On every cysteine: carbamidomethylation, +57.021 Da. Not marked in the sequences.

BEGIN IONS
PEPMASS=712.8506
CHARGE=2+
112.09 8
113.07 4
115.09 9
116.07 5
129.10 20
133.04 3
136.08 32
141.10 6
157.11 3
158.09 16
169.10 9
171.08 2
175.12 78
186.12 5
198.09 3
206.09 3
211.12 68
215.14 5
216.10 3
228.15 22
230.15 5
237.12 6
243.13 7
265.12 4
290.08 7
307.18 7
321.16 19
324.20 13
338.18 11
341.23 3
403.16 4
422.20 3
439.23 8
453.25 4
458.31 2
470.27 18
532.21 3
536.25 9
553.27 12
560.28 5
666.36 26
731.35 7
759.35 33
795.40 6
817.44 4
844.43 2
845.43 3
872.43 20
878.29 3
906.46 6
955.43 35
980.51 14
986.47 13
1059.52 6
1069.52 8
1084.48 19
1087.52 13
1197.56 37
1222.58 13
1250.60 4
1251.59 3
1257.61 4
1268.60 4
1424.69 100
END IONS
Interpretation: ARLECEINTYR
Conf.: high
PTMs: only the fixed ones | Elemental formula: C59H97N19O20S | Theoretical neutral mass: 1423.6878 Da | Mass error: -0.8 ppm | Intensity explained: 83% | Backbone bonds with an ion: 9 of 10 | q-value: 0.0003 | Residues whose order the peaks leave open: A1-R2
Fragment assignments: p = 1424.69, y1 = 175.12, b2-NH3 = 211.12, y9 = 1197.56, y7 = 955.43, b6 = 759.35, Y immonium = 136.08, y5 = 666.36, b2 = 228.15, b7 = 872.43, y8 = 1084.48, y2-NH3 = 321.16, b4 = 470.27, y1-NH3 = 158.09, b8 = 986.47, b3-NH3 = 324.20, b9 = 1087.52, y4 = 553.27, y2 = 338.18, y4-NH3 = 536.25, R-NH3 immonium = 112.09, y3 = 439.23, b9-H2O = 1069.52, int(EC) = 290.08, int(LE) = 243.13, a6 = 731.35, a9 = 1059.52, y6 = 795.40, int(TY-CO) = 237.12, int(LE-CO) = 215.14, int(TY) = 265.12, int(LEC) = 403.16, b4-NH3 = 453.25, y3-NH3 = 422.20, int(NT) = 216.10, y1-H2O = 157.11, int(NT-H2O) = 198.09, C(cam) immonium = 133.04, b3 = 341.23, int(LECE) = 532.21, a7 = 844.43

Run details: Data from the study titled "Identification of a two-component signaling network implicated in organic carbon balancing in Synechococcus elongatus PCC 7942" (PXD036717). The sample material stems from Synechococcus elongatus PCC 7942 = FACHB-805. Sample conditions: strain: PCC 7942; material: cells; genotype: sucrose export strain (CscB-SPS); extract: streptavidin-enriched biotinylated proteins; comparison: RpaA-APEX2 bait versus parent strain without fusion. The peptides result from digestion with trypsin. Instrument of acquisition: Q Exactive. Multiply charged fragments may be listed at their singly charged m/z, since the data were charge-deconvoluted.